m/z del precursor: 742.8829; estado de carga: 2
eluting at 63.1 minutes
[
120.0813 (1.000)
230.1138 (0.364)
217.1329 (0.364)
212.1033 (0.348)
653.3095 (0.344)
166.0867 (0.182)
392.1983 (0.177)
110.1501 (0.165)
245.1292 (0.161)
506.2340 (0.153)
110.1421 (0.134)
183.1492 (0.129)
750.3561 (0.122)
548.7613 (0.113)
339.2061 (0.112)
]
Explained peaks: 166.0867 = y1 +F, 245.1292 = b2 +FP, 392.1983 = b3 +F, 653.3095 = b5 +FN, 750.3561 = b6 +P, 217.1329 = a2, 212.1033 = internal NP, 230.1138 = internal QT, 339.2061 = internal PIQ, 120.0813 = F immonium
Potential peptides: {"FPFFNPIQTQVF": "85%"}
Modified residues: none | Elemental formula: C75H101N15O17 | Intensity explained: 82% | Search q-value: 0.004 | Species: Homo sapiens | Precursor neutral mass: 1483.751 Da | Termini: one end was not made by the enzyme | Order not shown by the fragments: F1-P2, F4-N5, I7-V11

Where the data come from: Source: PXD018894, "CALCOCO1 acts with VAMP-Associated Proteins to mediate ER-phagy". Origin (species): Homo sapiens. The sample: strain: Flp-In T-REx HEK293; material: cell lysate; genotype: stable expression of EGFP-CALCOCO1; treatment: bait: EGFP-CALCOCO1; extract: GFP immunoprecipitate. The digesting enzyme was trypsin. Mass spectrometer: Q Exactive. Fragmentation method: HCD.